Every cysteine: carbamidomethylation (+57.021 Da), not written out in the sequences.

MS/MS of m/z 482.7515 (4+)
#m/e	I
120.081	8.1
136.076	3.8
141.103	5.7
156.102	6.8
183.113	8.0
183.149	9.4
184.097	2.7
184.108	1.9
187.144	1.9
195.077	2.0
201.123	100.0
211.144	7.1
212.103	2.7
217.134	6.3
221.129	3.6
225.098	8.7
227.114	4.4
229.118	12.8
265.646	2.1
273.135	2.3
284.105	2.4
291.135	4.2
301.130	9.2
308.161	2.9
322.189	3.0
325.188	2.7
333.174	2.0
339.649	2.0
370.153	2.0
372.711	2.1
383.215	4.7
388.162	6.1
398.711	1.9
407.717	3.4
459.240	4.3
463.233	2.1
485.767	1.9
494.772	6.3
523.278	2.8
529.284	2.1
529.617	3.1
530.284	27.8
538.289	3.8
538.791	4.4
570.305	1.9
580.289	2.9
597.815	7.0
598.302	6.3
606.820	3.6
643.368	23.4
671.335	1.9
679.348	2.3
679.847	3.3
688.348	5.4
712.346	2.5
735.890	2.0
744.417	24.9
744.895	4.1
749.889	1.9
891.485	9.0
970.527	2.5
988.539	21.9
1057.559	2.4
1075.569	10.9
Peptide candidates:
1. DLNPLYHSPFTIFRHA, very high, 99%
Formula: C91H130N24O23 | Precursor mass error: +1.5 ppm | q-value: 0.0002 | Precursor neutral mass: 1926.977 Da | Order not fixed by the main ion series: D1-L2, H15-A16
Annotated peaks:
227.114 → y2
383.215 → y3
530.284 → y4
265.646 → y4^2
643.368 → y5
322.189 → y5^2
744.417 → y6
372.711 → y6^2
891.485 → y7
988.539 → y8
494.772 → y8^2
1075.569 → y9
538.289 → y9^2
606.820 → y10^2
688.348 → y11^2
459.240 → y11^3
744.895 → y12^2
529.284 → y13^3
229.118 → b2
970.527 → y8-H2O
485.767 → y8-H2O^2
1057.559 → y9-H2O
597.815 → y10-H2O^2
598.302 → y10-NH3^2
679.348 → y11-H2O^2
735.890 → y12-H2O^2
201.123 → a2
183.149 → internal-PL-CO
184.108 → internal-NP-CO
211.144 → internal-PL
212.103 → internal-NP
225.098 → internal-HS
273.135 → internal-YH-CO
301.130 → internal-YH
325.188 → internal-LNP
370.153 → internal-YHS-H2O
388.162 → internal-YHS
120.081 → immonium F
136.076 → immonium Y
529.617 → y13^3 iso1
538.791 → y9^2 iso1
679.847 → y11-H2O^2 iso1

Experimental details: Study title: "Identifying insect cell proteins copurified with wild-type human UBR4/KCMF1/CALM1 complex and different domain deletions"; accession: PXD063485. The origin of the sample is Trichoplusia ni. Sample details: strain: High Five cells; material: purified recombinant human UBR4/KCMF1/CALM1 complex with copurified insect proteins; extract: HisTrap affinity and size-exclusion purification. For digestion, Asp-N was used. Spectra were recorded on Orbitrap Exploris 480 using HCD fragmentation.